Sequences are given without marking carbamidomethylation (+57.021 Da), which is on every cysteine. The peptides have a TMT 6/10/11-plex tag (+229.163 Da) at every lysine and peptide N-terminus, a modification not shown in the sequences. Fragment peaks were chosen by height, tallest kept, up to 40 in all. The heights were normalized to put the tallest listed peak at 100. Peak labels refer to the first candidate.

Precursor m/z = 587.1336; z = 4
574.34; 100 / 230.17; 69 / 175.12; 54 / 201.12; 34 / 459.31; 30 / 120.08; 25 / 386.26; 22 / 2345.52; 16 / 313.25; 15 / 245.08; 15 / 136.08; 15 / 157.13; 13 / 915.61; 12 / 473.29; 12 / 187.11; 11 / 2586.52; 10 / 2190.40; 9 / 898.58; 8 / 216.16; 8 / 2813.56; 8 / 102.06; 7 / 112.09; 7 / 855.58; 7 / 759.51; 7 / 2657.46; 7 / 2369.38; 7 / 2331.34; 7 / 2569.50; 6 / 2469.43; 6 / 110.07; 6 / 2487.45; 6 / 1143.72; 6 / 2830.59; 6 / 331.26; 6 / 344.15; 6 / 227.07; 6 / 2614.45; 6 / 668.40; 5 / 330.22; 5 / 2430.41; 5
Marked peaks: 102.06 E immonium; 230.17 whole tag; 2345.52 precursor
Putative peptide: IKGNMALAIKLEK 60%; LLQLMEKAKINK 10%; another sequence or form 30%
Observed mass: 2344.505 Da

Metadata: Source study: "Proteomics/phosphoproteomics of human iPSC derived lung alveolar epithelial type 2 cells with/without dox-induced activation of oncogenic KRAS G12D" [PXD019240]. Material from Homo sapiens was analysed. Recorded for this sample: strain: iPSC line with NKX2-1 GFP and SFTPC tdTomato reporters; material: iPSC-derived alveolar epithelial type 2 cells; genotype: doxycycline-inducible KRAS G12D in AAVS1; extract: whole proteome; tmt mix: doxycycline vs vehicle. Protease: trypsin. What were the spectra measured on? Q Exactive HF-X. Fragment peaks have been charge-reduced to 1+ wherever their charge could be determined.